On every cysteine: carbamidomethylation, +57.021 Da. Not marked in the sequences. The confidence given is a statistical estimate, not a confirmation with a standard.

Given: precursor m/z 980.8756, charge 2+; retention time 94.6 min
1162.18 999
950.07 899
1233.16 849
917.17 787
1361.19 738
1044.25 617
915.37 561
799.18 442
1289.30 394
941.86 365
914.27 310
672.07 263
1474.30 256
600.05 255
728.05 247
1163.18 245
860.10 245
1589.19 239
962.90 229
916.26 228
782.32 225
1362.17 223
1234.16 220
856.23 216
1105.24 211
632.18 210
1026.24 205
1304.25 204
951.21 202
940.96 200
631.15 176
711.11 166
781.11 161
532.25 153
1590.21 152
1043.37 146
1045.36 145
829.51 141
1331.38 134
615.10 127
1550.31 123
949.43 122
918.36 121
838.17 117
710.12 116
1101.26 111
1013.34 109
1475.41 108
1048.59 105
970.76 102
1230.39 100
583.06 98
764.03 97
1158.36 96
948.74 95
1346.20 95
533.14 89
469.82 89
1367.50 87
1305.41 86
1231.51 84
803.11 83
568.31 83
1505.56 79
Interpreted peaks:
615.10  y6
672.07  y7 +G
803.11  y8 +M
860.10  y9 +G
917.17  y10 +G
1105.24  y12 +GM
1162.18  y13 +G
1233.16  y14 +A
1304.25  y15 +A
1361.19  y16 +G
1474.30  y17 +L
600.05  b6
728.05  b8 +GA
799.18  b9 +A
856.23  b10 +G
1044.25  b12 +GM
1101.26  b13 +G
1158.36  b14 +G
1289.30  b15 +M
1550.31  b18 +GGM[Oxidation]
583.06  b6-NH3
710.12  b8-H2O
711.11  b8-NH3
781.11  b9-H2O
838.17  b10-H2O
1026.24  b12-H2O
918.36  y10 isotope
1045.36  b12 isotope
1163.18  y13 isotope
1234.16  y14 isotope
1305.41  y15 isotope
1362.17  y16 isotope
1475.41  y17 isotope
Plausible peptides: {"NDAADLGAAGGMGGMGGM[Oxidation]GGM[Oxidation]M": 0.70, "NDAADLGAAGGMGGMGGM[Oxidation]GGMM[Oxidation]": 0.20}
The doubt is over which residue is modified.
Neutral mass: 1959.737 Da

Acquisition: Organism(s): Escherichia coli. The study compares the proteome of Escherichia coli in exponential growth in LB with cells that were suddenly shifted to carbon-free M9 salts for 4 hours. Each condition has two biological replicates, analysed label-free. Conditions of this sample: material: cells. The peptides come from proteins digested with trypsin. The mass spectrometer used was LTQ Orbitrap Elite, with CID as the fragmentation method. Expect fragment mass errors of up to 0.5 m/z.